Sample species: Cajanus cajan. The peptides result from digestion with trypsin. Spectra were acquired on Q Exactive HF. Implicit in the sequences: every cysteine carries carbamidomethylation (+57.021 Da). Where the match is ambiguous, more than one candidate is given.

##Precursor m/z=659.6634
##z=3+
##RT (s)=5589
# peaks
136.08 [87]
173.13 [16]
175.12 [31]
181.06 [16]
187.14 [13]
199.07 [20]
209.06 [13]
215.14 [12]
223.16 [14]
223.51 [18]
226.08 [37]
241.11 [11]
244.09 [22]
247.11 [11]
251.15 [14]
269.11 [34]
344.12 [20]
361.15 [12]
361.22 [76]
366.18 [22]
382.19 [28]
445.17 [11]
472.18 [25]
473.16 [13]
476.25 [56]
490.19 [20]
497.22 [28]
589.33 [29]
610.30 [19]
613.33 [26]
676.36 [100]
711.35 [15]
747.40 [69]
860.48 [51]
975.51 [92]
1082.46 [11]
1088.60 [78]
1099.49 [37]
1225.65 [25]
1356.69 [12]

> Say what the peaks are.
mz,ion
136.08,immonium Y
175.12,y1
187.14,internal TI-28
215.14,internal TI
223.16,internal HL-28
226.08,b2-18
241.11,internal MH-28
244.09,b2
251.15,internal HL
269.11,internal MH
361.22,y3
366.18,internal HLD
382.19,internal IMH
476.25,y4
490.19,b4-18
497.22,internal MHLD
589.33,y5
613.33,y11^2
676.36,y6
747.40,y7
860.48,y8
975.51,y9
1088.60,y10
1099.49,b9-18
1225.65,y11
1356.69,y12

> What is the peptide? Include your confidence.
ENYTIMHLDLASLDSVR (confidence 99%)